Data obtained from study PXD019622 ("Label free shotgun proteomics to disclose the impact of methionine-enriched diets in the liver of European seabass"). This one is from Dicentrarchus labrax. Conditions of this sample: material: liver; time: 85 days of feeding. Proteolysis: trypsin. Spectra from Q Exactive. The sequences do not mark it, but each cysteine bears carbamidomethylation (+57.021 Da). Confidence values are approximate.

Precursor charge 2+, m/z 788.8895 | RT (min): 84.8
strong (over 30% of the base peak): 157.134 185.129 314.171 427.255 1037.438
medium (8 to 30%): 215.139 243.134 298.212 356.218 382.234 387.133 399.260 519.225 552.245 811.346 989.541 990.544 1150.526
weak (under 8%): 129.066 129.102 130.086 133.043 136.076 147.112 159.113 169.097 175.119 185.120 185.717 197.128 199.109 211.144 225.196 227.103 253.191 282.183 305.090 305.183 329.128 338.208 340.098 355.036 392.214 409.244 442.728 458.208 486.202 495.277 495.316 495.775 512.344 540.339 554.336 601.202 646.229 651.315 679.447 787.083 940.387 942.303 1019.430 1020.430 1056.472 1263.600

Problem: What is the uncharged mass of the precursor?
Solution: Neutral mass = 2 × (m/z − 1.00728) = 1575.764 Da.

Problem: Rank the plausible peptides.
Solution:
  ALEILPECVCSSAK [99%]

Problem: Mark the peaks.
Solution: {"1037.438": "y9", "314.171": "b3", "185.129": "b2", "427.255": "b4", "157.134": "a2", "243.134": "internal LE", "552.245": "y5", "1150.526": "y10", "399.260": "a4", "811.346": "y7", "215.139": "internal LE-28", "519.225": "y9^2", "356.218": "internal LEI", "387.133": "internal PEC", "940.387": "y8", "1263.600": "y11", "227.103": "internal PE", "486.202": "internal PECV", "512.344": "a5", "338.208": "internal LEI-18", "147.112": "y1", "409.244": "b4-18", "129.102": "y1-18", "1020.430": "y9-18 isotope", "646.229": "internal PECVC", "1019.430": "y9-18", "540.339": "b5", "651.315": "y6", "392.214": "y4", "305.183": "y3", "199.109": "internal PE-28", "133.043": "immonium C(cam)", "130.086": "y1-17", "211.144": "internal LP"}